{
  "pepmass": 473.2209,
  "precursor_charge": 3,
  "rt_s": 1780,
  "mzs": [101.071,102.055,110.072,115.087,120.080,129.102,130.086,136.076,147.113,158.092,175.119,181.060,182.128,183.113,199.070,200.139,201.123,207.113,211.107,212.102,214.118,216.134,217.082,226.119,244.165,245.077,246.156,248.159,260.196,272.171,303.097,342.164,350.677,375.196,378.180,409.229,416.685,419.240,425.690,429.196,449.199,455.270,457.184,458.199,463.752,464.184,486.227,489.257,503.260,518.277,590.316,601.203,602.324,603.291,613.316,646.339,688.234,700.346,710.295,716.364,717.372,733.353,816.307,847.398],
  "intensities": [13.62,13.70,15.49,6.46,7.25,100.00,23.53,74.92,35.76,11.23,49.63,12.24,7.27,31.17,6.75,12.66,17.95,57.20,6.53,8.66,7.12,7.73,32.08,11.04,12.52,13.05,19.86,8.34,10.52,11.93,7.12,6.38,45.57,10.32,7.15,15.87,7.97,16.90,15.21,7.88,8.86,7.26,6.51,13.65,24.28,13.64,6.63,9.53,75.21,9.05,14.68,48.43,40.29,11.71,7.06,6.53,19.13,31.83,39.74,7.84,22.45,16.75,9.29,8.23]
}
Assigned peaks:
m/z 175.119: y1
m/z 246.156: y2
m/z 375.196: y3
m/z 503.260: y4
m/z 602.324: y5
m/z 409.229: y7++
m/z 601.203: b5
m/z 688.234: b6
m/z 458.199: b8++
m/z 158.092: y1-NH3
m/z 486.227: y4-NH3
m/z 449.199: b8-H2O++
m/z 101.071: Q immonium
m/z 102.055: E immonium
What it could be: {"C[Pyro-carbamidomethyl]RGEDSKVQEAR": "70%"}
Precursor neutral mass: 1416.641 Da

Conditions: The sample derives from Mus musculus. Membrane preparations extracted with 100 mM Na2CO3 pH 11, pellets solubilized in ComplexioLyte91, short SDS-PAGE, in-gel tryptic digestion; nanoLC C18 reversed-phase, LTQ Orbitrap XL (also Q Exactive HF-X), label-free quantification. The digesting enzyme was trypsin.